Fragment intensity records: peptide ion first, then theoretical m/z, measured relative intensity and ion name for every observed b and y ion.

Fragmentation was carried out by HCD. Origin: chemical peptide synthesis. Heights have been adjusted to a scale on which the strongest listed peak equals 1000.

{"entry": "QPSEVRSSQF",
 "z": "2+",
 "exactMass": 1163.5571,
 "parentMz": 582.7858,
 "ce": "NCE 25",
 "peakList": [[166.086,1000,"y1"],[226.119,36,"b2"],[294.145,222,"y2"],[381.177,52,"y3"],[436.217,80,"b8^2"],[468.209,61,"y4"],[470.230,86,"y8^2"],[500.246,148,"b9^2"],[518.757,200,"y9^2"],[624.310,736,"y5"],[723.378,550,"y6"],[852.421,111,"y7"],[871.427,79,"b8"],[939.453,561,"y8"],[1036.506,46,"y9"]]}

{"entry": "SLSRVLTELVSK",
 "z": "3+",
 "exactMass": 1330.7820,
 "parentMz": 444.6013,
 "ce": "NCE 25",
 "peakList": [[147.113,20,"y1"],[167.110,1,"y3^2"],[201.123,87,"b2"],[222.632,7,"b4^2"],[223.652,5,"y4^2"],[234.145,78,"y2"],[272.166,14,"b5^2"],[288.155,1,"b3"],[328.708,12,"b6^2"],[333.213,44,"y3"],[338.697,21,"y6^2"],[379.232,8,"b7^2"],[395.239,3,"y7^2"],[443.753,5,"b8^2"],[444.257,40,"b4"],[444.774,4,"y8^2"],[446.297,59,"y4"],[500.295,3,"b9^2"],[522.824,14,"y9^2"],[543.325,66,"b5"],[549.830,1,"b10^2"],[566.340,1000,"y10^2"],[575.340,61,"y5"],[622.882,78,"y11^2"],[656.409,35,"b6"],[676.388,107,"y6"],[757.457,10,"b7"],[789.472,9,"y7"],[886.499,18,"b8"],[888.540,4,"y8"],[999.583,4,"b9"]]}

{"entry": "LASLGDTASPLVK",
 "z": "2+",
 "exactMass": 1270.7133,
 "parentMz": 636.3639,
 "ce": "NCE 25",
 "peakList": [[147.113,75,"y1"],[185.128,306,"b2"],[246.181,31,"y2"],[272.160,311,"b3"],[358.221,2,"y7^2"],[359.265,7,"y3"],[385.245,68,"b4"],[415.735,3,"y8^2"],[442.266,34,"b5"],[444.245,3,"y9^2"],[456.318,150,"y4"],[500.787,56,"y10^2"],[543.350,141,"y5"],[544.303,250,"y11^2"],[557.293,48,"b6"],[579.822,62,"y12^2"],[614.387,159,"y6"],[658.341,26,"b7"],[715.435,179,"y7"],[729.378,23,"b8"],[816.410,26,"b9"],[830.462,209,"y8"],[887.483,1000,"y9"],[913.463,2,"b10"],[1000.567,169,"y10"],[1026.547,11,"b11"],[1087.599,331,"y11"],[1125.615,16,"b12"],[1158.636,50,"y12"]]}

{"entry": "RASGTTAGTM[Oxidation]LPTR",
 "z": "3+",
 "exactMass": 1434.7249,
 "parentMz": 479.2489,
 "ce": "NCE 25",
 "peakList": [[175.119,28,"y1"],[187.113,31,"y3^2"],[243.655,13,"y4^2"],[276.167,18,"y2"],[287.651,5,"b6^2"],[315.178,3,"b3"],[317.173,43,"y5^2"],[323.169,21,"b7^2"],[351.680,24,"b8^2"],[367.697,53,"y6^2"],[372.199,18,"b4"],[373.219,371,"y3"],[396.208,39,"y7^2"],[402.204,41,"b9^2"],[431.726,27,"y8^2"],[473.247,1000,"b5"],[475.722,17,"b10^2"],[482.250,4,"y9^2"],[486.303,206,"y4"],[574.294,261,"b6"],[633.339,174,"y5"],[645.331,189,"b7"],[702.353,119,"b8"],[734.387,69,"y6"],[791.408,240,"y7"],[803.401,33,"b9"],[862.445,55,"y8"],[950.436,47,"b10"],[1063.520,6,"b11"]]}

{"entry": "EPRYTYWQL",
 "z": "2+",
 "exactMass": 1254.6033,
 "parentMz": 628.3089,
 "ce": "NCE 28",
 "peakList": [[132.102,107,"y1"],[260.160,275,"y2"],[383.204,36,"b3"],[405.693,14,"b6^2"],[446.240,68,"y3"],[498.732,129,"b7^2"],[546.267,19,"b4"],[562.762,88,"b8^2"],[609.303,15,"y4"],[647.315,143,"b5"],[810.378,1000,"b6"],[996.457,980,"b7"],[1124.516,198,"b8"]]}

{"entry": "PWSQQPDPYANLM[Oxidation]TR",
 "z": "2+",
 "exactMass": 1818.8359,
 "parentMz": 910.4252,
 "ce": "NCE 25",
 "peakList": [[175.119,22,"y1"],[276.167,22,"y2"],[284.139,228,"b2"],[371.171,95,"b3"],[423.202,31,"y3"],[499.230,138,"b4"],[536.286,21,"y4"],[597.285,21,"y10^2"],[627.289,522,"b5"],[650.329,50,"y5"],[661.314,27,"y11^2"],[721.366,57,"y6"],[724.341,20,"b6"],[725.343,8,"y12^2"],[768.859,50,"y13^2"],[839.368,237,"b7"],[861.899,57,"y14^2"],[884.429,15,"y7"],[981.482,478,"y8"],[1096.509,46,"y9"],[1099.484,27,"b9"],[1170.521,19,"b10"],[1193.562,1000,"y10"],[1321.620,125,"y11"],[1397.648,7,"b12"],[1449.679,52,"y12"],[1536.711,167,"y13"],[1645.732,8,"b14"]]}

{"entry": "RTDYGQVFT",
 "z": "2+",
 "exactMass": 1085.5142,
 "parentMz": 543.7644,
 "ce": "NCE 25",
 "peakList": [[120.066,110,"y1"],[267.134,288,"y2"],[297.138,10,"b5^2"],[361.167,87,"b6^2"],[366.202,11,"y3"],[373.183,15,"b3"],[410.701,116,"b7^2"],[484.235,28,"b8^2"],[536.246,19,"b4"],[593.268,23,"b5"],[721.326,492,"b6"],[820.395,1000,"b7"],[967.463,164,"b8"]]}

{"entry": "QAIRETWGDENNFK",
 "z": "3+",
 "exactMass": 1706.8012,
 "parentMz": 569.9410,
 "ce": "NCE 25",
 "peakList": [[147.113,130,"y1"],[200.103,68,"b2"],[294.181,78,"y2"],[313.187,7,"b3"],[326.158,8,"y5^2"],[350.193,39,"b6^2"],[383.672,50,"y6^2"],[408.224,42,"y3"],[412.183,80,"y7^2"],[443.233,22,"b7^2"],[469.288,6,"b4"],[471.743,8,"b8^2"],[505.222,106,"y8^2"],[522.267,171,"y4"],[529.257,14,"b9^2"],[555.746,11,"y9^2"],[593.778,5,"b10^2"],[598.331,22,"b5"],[650.799,6,"b11^2"],[651.310,257,"y5"],[698.318,104,"y11^2"],[699.378,125,"b6"],[707.821,7,"b12^2"],[754.860,384,"y12^2"],[766.337,285,"y6"],[781.355,45,"b13^2"],[790.379,180,"y13^2"],[823.358,1000,"y7"],[885.458,32,"b7"],[942.479,12,"b8"],[1009.437,145,"y8"],[1110.485,10,"y9"]]}

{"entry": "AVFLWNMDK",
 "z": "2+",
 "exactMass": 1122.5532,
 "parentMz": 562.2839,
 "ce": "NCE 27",
 "peakList": [[147.113,29,"y1"],[171.113,394,"b2"],[262.140,36,"y2"],[318.181,257,"b3"],[393.180,49,"y3"],[403.697,11,"y6^2"],[431.265,39,"b4"],[477.231,199,"y7^2"],[507.223,161,"y4"],[617.345,23,"b5"],[693.302,769,"y5"],[806.387,429,"y6"],[953.455,1000,"y7"],[1052.523,15,"y8"]]}

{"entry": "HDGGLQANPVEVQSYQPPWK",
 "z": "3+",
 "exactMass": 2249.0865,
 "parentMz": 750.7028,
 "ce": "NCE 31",
 "peakList": [[147.113,132,"y1"],[253.093,42,"b2"],[304.643,82,"b6^2"],[333.192,39,"y2"],[340.162,42,"b7^2"],[397.183,165,"b8^2"],[430.245,98,"y3"],[445.709,134,"b9^2"],[480.220,192,"b5"],[495.244,35,"b10^2"],[527.298,1000,"y4"],[559.765,33,"b11^2"],[608.279,198,"b6"],[655.356,44,"y5"],[679.316,206,"b7"],[793.359,800,"b8"],[818.420,110,"y6"],[905.452,248,"y7"],[989.480,148,"b10"],[1033.510,163,"y8"],[1118.522,159,"b11"],[1132.579,74,"y9"],[1261.621,141,"y10"]]}

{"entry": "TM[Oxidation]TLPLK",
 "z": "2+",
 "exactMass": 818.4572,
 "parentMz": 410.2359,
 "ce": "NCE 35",
 "peakList": [[147.113,584,"y1"],[249.090,223,"b2"],[260.197,135,"y2"],[350.138,93,"b3"],[357.250,1000,"y3"],[463.222,81,"b4"],[470.334,138,"y4"],[571.381,245,"y5"],[718.417,86,"y6"]]}

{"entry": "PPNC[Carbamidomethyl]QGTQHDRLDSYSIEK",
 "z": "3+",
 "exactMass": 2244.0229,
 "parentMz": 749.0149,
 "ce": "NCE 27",
 "peakList": [[147.113,847,"y1"],[276.155,509,"y2"],[476.271,156,"y4"],[555.793,306,"y9^2"],[726.367,389,"y6"],[760.339,758,"b13^2"],[824.900,175,"y14^2"],[885.387,405,"b15^2"],[928.903,989,"b16^2"],[968.945,233,"y16^2"],[985.445,919,"b17^2"],[1025.966,334,"y17^2"],[1049.966,1000,"b18^2"],[1074.492,509,"y18^2"],[1135.458,191,"b10"]]}

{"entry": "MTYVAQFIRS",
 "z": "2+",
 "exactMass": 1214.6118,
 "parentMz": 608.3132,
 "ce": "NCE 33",
 "peakList": [[106.050,13,"y1"],[233.095,227,"b2"],[262.151,113,"y2"],[375.235,61,"y3"],[396.159,135,"b3"],[492.269,9,"y8^2"],[495.227,31,"b4"],[522.303,175,"y4"],[650.362,268,"y5"],[694.323,6,"b6"],[721.399,1000,"y6"],[820.468,506,"y7"],[983.531,517,"y8"],[1084.579,180,"y9"]]}